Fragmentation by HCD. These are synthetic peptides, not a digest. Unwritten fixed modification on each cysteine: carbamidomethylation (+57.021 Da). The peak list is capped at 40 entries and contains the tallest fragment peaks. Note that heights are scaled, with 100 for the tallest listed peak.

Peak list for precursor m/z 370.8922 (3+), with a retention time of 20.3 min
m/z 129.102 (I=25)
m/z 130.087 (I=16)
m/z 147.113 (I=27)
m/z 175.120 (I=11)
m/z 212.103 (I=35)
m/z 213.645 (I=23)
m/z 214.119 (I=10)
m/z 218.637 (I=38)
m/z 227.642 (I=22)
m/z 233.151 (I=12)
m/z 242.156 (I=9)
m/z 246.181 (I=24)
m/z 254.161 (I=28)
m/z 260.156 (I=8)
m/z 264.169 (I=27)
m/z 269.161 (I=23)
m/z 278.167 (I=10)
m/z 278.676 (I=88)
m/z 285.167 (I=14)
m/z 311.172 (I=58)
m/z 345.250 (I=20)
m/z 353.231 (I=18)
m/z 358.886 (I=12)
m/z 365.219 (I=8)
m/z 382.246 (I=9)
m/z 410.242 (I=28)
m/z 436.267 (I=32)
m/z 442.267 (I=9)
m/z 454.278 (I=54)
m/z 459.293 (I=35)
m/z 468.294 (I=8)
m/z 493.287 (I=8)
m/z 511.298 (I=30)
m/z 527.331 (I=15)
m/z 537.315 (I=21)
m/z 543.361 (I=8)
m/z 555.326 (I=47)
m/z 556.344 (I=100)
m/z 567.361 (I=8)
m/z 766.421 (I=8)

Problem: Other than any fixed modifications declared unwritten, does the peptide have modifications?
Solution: None.

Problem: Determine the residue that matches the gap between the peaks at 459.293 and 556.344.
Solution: Measured gap 97.051 versus residue mass 97.053: a match to proline (P).

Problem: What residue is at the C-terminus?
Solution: K = lysine.

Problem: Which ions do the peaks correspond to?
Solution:
y(5)+	556.344
y(5)++	278.676
int(PNV)	311.172
b(4)+	454.278
b(5)+	555.326
b(4)-H2O++	218.637
y(4)+	459.293
int(PN)	212.103
b(4)-H2O+	436.267
int(PNVV)	410.242
b(2)+	254.161
y(1)+	147.113
y(1)-H2O+	129.102
y(2)+	246.181
b(5)-H2O++	269.161
b(4)++	227.642
b(5)-H2O+	537.315
y(3)+	345.250
b(3)+	353.231
y(1)-NH3+	130.087
a(5)+	527.331
int(NV)	214.119
b(5)++	278.167
y(4)-NH3+	442.267
b(7)+	766.421
parent-NH3+++	365.219

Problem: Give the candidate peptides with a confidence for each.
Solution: PRVTTPNVVK
Probability correct: 99%

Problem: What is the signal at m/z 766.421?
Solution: The signal at m/z 766.421 is annotated b(7)+: the first 7 residues (PRVTTPN), charge 1+.

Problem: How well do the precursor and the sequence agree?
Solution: Calculation gives m/z 370.8925, hence an error of -0.8 ppm.

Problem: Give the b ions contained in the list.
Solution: b2, b3, b4, b5 and b7.